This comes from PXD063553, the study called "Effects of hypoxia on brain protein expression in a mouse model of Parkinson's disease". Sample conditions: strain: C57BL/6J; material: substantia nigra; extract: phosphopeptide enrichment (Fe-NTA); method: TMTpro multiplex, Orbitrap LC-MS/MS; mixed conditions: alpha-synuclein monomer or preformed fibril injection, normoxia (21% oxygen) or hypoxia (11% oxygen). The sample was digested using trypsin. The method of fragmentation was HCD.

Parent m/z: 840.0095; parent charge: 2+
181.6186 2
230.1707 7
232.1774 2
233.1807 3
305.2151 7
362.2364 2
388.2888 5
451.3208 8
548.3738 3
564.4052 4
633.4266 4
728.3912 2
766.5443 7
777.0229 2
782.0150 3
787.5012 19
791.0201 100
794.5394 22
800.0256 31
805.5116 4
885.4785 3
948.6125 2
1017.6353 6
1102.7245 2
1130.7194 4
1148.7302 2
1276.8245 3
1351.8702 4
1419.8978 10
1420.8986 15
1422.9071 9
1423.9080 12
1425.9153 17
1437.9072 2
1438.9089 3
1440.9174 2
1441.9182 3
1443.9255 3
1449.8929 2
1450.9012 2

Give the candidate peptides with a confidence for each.
1) (tmtpro)-GK(tmtpro)PGS(ph)IK(tmtpro) (almost certain)

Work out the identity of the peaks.
whole tag at 305.2151, b1 at 362.2364, y1 at 451.3208, y2 at 564.4052, y3-H3PO4 at 633.4266, a2 at 766.5443, y5-H3PO4 at 787.5012, precursor-H3PO4++ at 791.0201, b2 at 794.5394, y5 at 885.4785, b4 at 948.6125, b5-H3PO4 at 1017.6353, b6-H3PO4 at 1130.7194

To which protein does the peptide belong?
Purkinje cell protein 4-like protein 1 (Pcp4l1, Q6W8Q3), residues 22 to 28.

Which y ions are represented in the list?
y1, y2 and y5.

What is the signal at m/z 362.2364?
m/z 362.2364 is labelled b1, which refers to the first residue (G), charge 1+.